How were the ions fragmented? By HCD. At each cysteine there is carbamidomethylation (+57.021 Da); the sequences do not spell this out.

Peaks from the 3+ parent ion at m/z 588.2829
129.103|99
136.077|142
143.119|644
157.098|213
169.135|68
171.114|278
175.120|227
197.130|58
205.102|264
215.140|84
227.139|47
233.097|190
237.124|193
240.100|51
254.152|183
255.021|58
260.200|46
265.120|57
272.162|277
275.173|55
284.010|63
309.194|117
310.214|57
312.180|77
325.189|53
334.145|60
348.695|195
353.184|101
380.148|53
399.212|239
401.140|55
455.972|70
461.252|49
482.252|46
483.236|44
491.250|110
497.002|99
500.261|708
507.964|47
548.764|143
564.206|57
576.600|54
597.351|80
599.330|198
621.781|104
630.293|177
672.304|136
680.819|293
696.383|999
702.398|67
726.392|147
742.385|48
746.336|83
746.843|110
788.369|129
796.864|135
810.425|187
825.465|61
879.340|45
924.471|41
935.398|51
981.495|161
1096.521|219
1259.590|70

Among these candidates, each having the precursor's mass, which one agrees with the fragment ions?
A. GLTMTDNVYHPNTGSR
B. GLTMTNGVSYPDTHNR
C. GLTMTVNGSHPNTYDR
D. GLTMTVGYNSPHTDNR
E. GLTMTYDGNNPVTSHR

E
Number of matched b and y ions: 9 for A, 8 for B, 8 for C, 8 for D and 20 for E.

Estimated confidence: almost certain, 99%
Assignments:
696.38  y6
500.26  y4
143.12  a2
680.82  y12++
171.11  b2
272.16  b3
205.10  internal TM-CO
399.21  y3
175.12  y1
1096.52  y10
599.33  y5
348.70  y6++
237.12  internal TY-CO
233.10  internal TM
810.43  y7
254.15  b3-H2O
630.29  y11++
981.50  y9
548.76  y10++
136.08  imm Y
672.30  y12-NH3++
796.86  y14++
491.25  y9++
746.84  y13++ isotope
621.78  y11-NH3++
215.14  internal LT
746.34  y13++
312.18  y2
1259.59  y11
169.14  internal PV-CO
334.15  internal TMT
197.13  internal PV
265.12  internal TY
380.15  internal TYD
935.40  b9-H2O
482.25  y4-H2O
483.24  y4-NH3
924.47  y8